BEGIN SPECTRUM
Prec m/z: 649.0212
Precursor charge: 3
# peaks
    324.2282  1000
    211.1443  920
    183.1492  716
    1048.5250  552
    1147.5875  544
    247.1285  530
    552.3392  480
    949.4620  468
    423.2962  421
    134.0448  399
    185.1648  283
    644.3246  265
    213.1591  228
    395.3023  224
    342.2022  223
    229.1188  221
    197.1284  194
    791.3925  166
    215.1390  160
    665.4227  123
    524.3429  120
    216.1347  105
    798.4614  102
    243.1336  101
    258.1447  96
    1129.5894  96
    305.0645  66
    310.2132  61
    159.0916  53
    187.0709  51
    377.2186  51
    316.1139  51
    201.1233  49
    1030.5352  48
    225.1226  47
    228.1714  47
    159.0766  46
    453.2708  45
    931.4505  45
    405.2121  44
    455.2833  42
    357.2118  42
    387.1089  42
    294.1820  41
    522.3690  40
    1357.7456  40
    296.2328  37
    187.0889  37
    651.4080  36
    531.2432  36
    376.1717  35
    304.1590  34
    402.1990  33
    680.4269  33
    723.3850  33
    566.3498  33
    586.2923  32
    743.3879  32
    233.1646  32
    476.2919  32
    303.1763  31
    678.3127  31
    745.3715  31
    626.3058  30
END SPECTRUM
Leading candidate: SKGEELFTGVVPILVELD (confidence 99%)
PTMs: none
Calculated monoisotopic mass: 1944.0456 Da
Error: -1.9 ppm
Bonds covered: 12 of 17
Protein's organism: Aequorea victoria
Residues whose order the peaks leave open: S1-K2, G3-E4, T8-G9, P12-I13, L14-V15
Explained peaks: y1 (134.0448), y2 (247.1285), y3 (376.1717), y7 (798.4614), b2 (216.1347), b4 (402.1990), b5 (531.2432), b6 (644.3246), b7 (791.3925), b9 (949.4620), b10 (1048.5250), b13 (1357.7456), y2-H2O (229.1188), b9-H2O (931.4505), b11-H2O (1129.5894), int(TGV) (258.1447), int(VPI) (310.2132), int(GEE) (316.1139), int(PIL) (324.2282), int(LVE) (342.2022), int(TGVV) (357.2118), int(FTGV) (405.2121), int(VPIL) (423.2962), int(ILVE) (455.2833), int(PILVE) (552.3392), int(PILVEL) (665.4227)

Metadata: Species: Verticillium dahliae JR2. Recorded for this sample: strain: JR2; material: mycelium; medium: potato dextrose medium; time: 5 days growth; extract: GFP-Trap pull-down eluate. The peptides result from digestion with trypsin. Instrument of acquisition: Q Exactive HF. Fragments with a clear isotope pattern were recalculated as singly charged ions.